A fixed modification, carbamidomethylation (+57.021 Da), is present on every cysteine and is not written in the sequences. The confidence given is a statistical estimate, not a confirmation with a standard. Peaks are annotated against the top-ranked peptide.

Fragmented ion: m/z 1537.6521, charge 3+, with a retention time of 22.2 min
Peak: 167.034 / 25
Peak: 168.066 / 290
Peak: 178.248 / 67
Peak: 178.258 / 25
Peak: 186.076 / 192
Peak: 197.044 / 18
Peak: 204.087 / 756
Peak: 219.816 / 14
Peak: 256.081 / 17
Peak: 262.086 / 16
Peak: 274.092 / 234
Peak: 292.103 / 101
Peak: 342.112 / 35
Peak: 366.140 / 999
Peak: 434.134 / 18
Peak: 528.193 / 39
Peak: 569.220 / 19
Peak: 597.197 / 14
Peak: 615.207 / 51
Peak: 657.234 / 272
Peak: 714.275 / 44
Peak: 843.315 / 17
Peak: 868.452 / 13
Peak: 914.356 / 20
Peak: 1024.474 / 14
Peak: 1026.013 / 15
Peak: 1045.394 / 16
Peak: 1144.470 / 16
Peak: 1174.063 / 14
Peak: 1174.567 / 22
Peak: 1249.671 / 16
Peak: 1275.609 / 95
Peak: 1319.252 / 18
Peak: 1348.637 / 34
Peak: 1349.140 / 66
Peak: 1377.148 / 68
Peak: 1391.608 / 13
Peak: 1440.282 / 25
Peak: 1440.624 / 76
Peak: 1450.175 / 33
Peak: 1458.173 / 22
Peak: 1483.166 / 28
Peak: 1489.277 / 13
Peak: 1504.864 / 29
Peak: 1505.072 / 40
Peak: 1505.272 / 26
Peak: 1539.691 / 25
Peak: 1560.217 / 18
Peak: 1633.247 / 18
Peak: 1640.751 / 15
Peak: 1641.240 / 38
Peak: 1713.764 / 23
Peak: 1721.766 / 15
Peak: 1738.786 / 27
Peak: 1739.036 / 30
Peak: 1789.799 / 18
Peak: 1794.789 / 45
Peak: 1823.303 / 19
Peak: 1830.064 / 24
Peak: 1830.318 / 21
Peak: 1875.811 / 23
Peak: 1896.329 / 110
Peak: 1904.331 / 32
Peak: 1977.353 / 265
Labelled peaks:
- y2 +CY, 342.112
- y5 +DGT, 615.207
- y6 +V, 714.275
- y7 +E, 843.315
- y8 +A, 914.356
- y9 +M, 1045.394
- y10 +V, 1144.470
- y5-H2O, 597.197
- HexNAc-2H2O, 168.066
- HexNAc-H2O, 186.076
- HexNAc, 204.087
- NeuAc-H2O, 274.092
- NeuAc, 292.103
- HexHexNAc, 366.140
- Hex2HexNAc, 528.193
- HexHexNAcNeuAc, 657.234
- Y0²⁺, 1174.063
- Y1²⁺, 1275.609
- Y1+Fuc²⁺, 1348.637
- Y2²⁺, 1377.148
- Y2+Fuc²⁺, 1450.175
- Y3²⁺, 1458.173
- int TC, 262.086
- int DGTC, 434.134
- Y0²⁺+i, 1174.567
- Y1+Fuc²⁺+i, 1349.140
Call: LAGKPTHVN[Glycan:HexNAc5Hex5Fuc1NeuAc1]VSVVMAEVDGTCY selected as M+1
How sure: 0.90
Elemental formula: C188H305N33O95S2; Calculated monoisotopic mass: 4608.9491 Da; Intensity explained: 73%; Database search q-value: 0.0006; Protein: Isoform 1 of Immunoglobulin heavy constant alpha 1 (IGHA1, P01876-1); Residues: 332-353; Stretches of unproven order: L1-V12, D18-T20, C21-Y22

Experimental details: The sample derives from Homo sapiens. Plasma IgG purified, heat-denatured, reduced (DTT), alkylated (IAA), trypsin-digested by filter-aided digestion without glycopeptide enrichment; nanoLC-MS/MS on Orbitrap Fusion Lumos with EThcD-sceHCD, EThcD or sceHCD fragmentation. The sample: material: blood plasma IgG; clinical group: healthy control. Protein digestion was performed with trypsin. Data were collected with HCD fragmentation on Orbitrap Fusion Lumos.